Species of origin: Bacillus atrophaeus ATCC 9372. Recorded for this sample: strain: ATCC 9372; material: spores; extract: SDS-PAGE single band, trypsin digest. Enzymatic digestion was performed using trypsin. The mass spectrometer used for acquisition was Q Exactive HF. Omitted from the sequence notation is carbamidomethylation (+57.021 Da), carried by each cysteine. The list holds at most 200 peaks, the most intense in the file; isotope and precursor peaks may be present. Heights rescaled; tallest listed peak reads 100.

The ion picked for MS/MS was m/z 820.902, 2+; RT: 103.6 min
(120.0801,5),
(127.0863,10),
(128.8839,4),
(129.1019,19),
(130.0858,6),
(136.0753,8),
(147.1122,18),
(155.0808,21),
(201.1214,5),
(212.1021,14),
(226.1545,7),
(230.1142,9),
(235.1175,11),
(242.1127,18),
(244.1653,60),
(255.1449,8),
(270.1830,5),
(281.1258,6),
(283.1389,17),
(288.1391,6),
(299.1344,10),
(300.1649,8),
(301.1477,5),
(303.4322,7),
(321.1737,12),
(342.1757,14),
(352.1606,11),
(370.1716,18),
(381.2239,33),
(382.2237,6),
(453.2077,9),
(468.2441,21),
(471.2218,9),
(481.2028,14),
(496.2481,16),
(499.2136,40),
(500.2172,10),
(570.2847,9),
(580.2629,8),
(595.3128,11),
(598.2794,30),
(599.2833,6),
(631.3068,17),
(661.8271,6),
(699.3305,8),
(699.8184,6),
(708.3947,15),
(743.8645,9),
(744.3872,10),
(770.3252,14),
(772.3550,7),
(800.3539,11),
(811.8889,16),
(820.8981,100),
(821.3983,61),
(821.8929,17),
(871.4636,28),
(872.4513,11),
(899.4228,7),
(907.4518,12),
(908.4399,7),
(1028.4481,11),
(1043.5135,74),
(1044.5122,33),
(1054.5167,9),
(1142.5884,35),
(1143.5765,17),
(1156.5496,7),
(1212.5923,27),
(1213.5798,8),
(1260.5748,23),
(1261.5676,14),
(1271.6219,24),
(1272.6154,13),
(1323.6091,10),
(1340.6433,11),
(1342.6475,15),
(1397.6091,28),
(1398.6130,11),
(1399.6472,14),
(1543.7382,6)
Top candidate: AGTAQGTFYLYFSSK (99%)
Calculated mass: 1639.7882 Da
Share of listed intensity explained: 35%
Cleavages seen: 10 of 14
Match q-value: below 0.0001
Protein: TetR family transcriptional regulator (BATR1942_15185, A0ABM5M1F8)
Fragment assignments:
m/z 120.0801: Imm-F
m/z 129.1019: y1-H2O
m/z 130.0858: y1-NH3
m/z 136.0753: Imm-Y
m/z 147.1122: y1
m/z 212.1021: b3-H2O
m/z 230.1142: b3
m/z 283.1389: b4-H2O
m/z 301.1477: b4
m/z 321.1737: y3
m/z 468.2441: y4
m/z 598.2794: y10-NH3^2+
m/z 631.3068: y5
m/z 661.8271: y11-H2O^2+
m/z 744.3872: y6
m/z 811.8889: precursor-H2O^2+
m/z 820.8981: precursor^2+
m/z 821.3983: precursor^2+ M+1
m/z 821.8929: precursor^2+ M+2
m/z 907.4518: y7
m/z 1054.5167: y8
m/z 1212.5923: y10
m/z 1323.6091: y11-NH3
m/z 1340.6433: y11